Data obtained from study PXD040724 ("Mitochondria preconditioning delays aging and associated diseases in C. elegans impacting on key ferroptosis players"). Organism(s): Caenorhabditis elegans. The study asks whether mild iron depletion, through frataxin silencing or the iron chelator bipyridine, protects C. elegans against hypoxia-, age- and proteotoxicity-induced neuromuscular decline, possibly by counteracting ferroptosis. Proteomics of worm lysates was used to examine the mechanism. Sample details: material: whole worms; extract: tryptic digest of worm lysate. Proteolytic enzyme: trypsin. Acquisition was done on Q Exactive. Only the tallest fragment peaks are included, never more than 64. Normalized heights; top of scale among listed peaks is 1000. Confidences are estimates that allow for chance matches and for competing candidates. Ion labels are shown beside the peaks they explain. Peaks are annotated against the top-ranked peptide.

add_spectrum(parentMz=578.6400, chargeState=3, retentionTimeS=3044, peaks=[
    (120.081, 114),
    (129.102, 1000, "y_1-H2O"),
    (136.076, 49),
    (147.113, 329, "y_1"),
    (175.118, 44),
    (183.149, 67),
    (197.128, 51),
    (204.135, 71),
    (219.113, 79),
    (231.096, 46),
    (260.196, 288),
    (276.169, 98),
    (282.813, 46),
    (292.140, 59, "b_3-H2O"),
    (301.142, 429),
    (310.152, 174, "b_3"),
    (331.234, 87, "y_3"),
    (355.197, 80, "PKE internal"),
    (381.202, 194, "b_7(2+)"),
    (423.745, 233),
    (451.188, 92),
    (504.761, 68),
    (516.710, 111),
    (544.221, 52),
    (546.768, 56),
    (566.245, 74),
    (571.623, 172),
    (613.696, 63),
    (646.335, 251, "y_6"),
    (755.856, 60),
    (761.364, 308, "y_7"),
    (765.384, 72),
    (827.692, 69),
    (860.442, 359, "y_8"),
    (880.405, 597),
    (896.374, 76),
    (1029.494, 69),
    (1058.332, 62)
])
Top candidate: ATHPKEPIVDAEDLAK [probable, 90%]
Mods: none
Chemical formula: C76H124N20O26
Monoisotopic mass: 1732.8996 Da
Matched intensity: 46%
Bond coverage: 7 of 15
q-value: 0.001
Observed mass: 1732.898 Da
Order not shown by the fragments: A1-H3, P4-P7, A11-D13, L14-A15